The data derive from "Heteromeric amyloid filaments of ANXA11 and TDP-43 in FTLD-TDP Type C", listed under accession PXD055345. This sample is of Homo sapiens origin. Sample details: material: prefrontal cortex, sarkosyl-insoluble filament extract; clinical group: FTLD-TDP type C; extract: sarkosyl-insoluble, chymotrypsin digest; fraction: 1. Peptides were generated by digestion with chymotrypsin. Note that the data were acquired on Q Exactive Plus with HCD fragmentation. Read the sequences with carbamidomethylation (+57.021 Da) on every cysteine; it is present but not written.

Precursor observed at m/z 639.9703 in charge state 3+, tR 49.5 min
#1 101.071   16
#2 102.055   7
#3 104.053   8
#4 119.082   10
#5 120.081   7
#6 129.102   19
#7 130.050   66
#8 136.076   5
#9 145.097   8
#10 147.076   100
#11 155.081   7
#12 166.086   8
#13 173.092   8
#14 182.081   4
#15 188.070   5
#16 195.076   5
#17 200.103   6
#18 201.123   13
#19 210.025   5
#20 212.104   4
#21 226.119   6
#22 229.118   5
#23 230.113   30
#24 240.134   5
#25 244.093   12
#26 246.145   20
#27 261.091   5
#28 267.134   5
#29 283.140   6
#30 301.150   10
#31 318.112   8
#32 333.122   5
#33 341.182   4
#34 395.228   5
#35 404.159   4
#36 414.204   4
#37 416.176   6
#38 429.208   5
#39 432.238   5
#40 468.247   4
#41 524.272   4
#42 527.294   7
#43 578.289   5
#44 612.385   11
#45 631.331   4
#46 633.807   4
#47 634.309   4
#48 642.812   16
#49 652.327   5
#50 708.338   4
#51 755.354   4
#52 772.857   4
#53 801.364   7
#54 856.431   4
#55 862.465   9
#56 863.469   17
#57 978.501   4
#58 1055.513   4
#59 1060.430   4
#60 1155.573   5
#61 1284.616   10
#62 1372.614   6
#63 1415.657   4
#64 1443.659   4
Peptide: TQAQLEERQAEMEGAVQ (very strong, 99%)
Modifications: none
Theoretical neutral mass: 1916.8898 Da
Error: -0.4 ppm
Explained intensity: 59%
Protein: Caveolae-associated protein 1 (CAVIN1, Q6NZI2)
Location: 71-87
Residues whose order the peaks leave open: T1-Q2, L5-A10
Identified fragments: imm Q (101.071); imm E (102.055); imm M (104.053); y_1-NH3 (130.050); y_1 (147.076); int QA (200.103); b_2-H2O (212.104); y_2-NH3 (229.118); b_2 (230.113); y_2 (246.145); int EM (261.091); b_3-H2O (283.140); b_3 (301.150); int MEG (318.112); b_4 (429.208); b_10++ (578.289); b_11-H2O++ (633.807); b_11-H2O++ isotope (634.309); b_11++ (642.812); b_12++ (708.338); b_13++ (772.857); b_14++ (801.364); b_10 (1155.573); b_11 (1284.616); b_12 (1415.657)